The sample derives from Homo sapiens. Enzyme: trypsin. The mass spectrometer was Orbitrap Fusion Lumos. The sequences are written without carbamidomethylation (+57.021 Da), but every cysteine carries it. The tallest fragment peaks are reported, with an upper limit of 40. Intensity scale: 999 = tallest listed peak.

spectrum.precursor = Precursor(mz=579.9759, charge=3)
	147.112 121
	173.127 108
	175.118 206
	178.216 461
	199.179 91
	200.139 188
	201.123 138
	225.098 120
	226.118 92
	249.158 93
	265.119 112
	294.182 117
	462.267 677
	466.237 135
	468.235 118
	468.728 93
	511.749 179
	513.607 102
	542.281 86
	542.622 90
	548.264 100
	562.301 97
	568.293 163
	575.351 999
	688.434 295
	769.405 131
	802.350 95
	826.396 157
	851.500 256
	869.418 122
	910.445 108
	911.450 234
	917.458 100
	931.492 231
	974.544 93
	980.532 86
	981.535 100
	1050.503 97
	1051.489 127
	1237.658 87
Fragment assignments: y1 at 175.118 | y4 at 462.267 | y5 at 575.351 | y6 at 688.434 | y7 at 851.500 | y8 at 980.532 | y12^2 at 769.405 | y13^3 at 542.281 | b2 at 201.123 | b7-H2O at 869.418 | a2 at 173.127 | internal SH at 225.098 | y8 M+1 at 981.535
Sequence: ISHYEKEYILSSLR [secure, 99%]
Molecular formula: C79H124N20O24 | Matched intensity: 47% | Bond coverage: 8 of 13 | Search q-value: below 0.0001 | From protein: Sialin (SLC17A5, Q9NRA2) | Protein positions: 258-271 | Neutral mass: 1736.906 Da